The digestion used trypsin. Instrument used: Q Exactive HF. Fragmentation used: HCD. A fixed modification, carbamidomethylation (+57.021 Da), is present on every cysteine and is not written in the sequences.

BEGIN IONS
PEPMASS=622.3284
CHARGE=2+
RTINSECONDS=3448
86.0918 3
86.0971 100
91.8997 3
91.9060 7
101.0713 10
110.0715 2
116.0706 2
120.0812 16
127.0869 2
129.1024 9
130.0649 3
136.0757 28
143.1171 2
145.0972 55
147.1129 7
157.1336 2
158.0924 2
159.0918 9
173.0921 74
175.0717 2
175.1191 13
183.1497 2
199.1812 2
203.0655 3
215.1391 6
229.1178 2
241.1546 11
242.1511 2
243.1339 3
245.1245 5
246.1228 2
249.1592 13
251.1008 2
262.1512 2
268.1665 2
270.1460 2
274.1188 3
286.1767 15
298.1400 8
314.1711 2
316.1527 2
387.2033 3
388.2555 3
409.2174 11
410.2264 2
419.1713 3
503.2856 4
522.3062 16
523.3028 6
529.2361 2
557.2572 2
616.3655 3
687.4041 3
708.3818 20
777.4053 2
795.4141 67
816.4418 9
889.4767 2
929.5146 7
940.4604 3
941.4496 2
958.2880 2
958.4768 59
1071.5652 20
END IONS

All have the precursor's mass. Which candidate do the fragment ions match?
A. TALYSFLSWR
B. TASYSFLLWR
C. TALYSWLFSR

Pick C, TALYSWLFSR. Ion types: b and y; matched: 7 for A, 3 for B and 10 for C.

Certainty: 0.99
Assignments: 175.1191 is y1+, 262.1512 is y2+, 409.2174 is y3+, 522.3062 is y4+, 708.3818 is y5+, 795.4141 is y6+, 958.4768 is y7+, 1071.5652 is y8+, 173.0921 is b2+, 286.1767 is b3+, 158.0924 is y1-NH3+, 245.1245 is y2-NH3+, 777.4053 is y6-H2O+, 940.4604 is y7-H2O+, 941.4496 is y7-NH3+, 268.1665 is b3-H2O+, 145.0972 is a2+, 246.1228 is SW-CO internal, 251.1008 is YS internal, 274.1188 is SW internal, 387.2033 is SWL internal, 86.0971 is immonium L/I, 120.0812 is immonium F, 136.0757 is immonium Y, 159.0918 is immonium W